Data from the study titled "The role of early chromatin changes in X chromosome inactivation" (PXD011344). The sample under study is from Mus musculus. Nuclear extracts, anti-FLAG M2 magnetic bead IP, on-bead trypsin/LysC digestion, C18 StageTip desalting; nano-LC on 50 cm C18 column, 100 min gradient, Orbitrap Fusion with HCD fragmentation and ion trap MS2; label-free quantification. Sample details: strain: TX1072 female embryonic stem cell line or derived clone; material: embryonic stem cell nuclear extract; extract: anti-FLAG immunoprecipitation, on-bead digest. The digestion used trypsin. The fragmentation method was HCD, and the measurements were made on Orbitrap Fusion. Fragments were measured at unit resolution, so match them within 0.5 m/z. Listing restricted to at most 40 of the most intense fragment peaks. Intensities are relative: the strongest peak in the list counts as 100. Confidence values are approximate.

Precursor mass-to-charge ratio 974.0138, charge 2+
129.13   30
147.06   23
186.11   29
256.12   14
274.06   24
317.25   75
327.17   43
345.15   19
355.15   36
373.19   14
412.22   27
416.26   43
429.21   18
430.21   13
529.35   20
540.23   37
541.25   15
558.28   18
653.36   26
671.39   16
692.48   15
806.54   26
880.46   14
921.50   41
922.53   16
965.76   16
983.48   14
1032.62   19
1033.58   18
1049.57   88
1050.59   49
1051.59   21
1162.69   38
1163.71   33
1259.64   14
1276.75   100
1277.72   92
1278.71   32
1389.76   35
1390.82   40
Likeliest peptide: ESGVGQINIQDNYLVGLK
Match probability: 99%
Theoretical neutral mass: 1946.0109 Da
Mass error: +1.1 ppm
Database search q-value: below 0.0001
Order not fixed by the main ion series: E1-G3, G16-L17
Identified fragments:
mz,ion
129.13,y1-H2O
147.06,y1
256.12,b3-H2O
274.06,b3
317.25,y3
345.15,a4
355.15,b4-H2O
373.19,b4
412.22,b5-H2O
416.26,y4
430.21,b5
529.35,y5
540.23,b6-H2O
558.28,b6
653.36,b7-H2O
671.39,b7
692.48,y6
806.54,y7
880.46,b9-H2O
921.50,y8
922.53,y8 isotope
965.76,parent-NH3^2
1032.62,y9-NH3
1049.57,y9
1050.59,y9 isotope
1162.69,y10
1163.71,y10 isotope
1259.64,y11-NH3
1276.75,y11
1277.72,y11 isotope
1389.76,y12